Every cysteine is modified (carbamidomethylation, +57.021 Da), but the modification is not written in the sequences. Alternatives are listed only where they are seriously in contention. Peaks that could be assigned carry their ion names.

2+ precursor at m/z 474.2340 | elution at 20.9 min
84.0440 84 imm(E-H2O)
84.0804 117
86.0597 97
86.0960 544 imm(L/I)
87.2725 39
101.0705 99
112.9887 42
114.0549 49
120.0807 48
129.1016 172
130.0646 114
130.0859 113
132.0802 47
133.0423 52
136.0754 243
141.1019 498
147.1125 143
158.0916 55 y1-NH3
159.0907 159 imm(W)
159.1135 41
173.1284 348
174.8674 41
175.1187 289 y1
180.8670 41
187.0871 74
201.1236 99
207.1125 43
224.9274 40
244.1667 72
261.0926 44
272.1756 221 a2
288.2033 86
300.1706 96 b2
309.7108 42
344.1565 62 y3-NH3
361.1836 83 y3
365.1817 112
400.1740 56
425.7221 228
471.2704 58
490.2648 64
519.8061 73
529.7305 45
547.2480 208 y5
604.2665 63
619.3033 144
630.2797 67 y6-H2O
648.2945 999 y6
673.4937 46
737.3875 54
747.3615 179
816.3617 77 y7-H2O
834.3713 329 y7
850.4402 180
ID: IWTGEGER, 0.99
PTMs: none | Chemical formula: C41H62N12O14 | Theoretical neutral mass: 946.4508 Da | Precursor mass error: +2.7 ppm | Matched intensity: 44% | Backbone bonds with an ion: 5 of 7 | Protein match: AP2 domain transcription factor AP2XII-1 (AP2XII1, S8EQW3) | Protein positions: 1038-1045 | Taxon: Toxoplasma gondii | Observed mass: 946.453 Da

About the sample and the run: The sample under study is from Toxoplasma gondii ME49. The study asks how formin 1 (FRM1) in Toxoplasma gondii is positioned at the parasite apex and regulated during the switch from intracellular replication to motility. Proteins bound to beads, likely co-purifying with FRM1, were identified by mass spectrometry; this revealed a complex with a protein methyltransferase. Experimental condition: strain: ME49; extract: in-gel tryptic digest. Proteins were subjected to digestion with trypsin. Acquisition was done on Orbitrap Eclipse.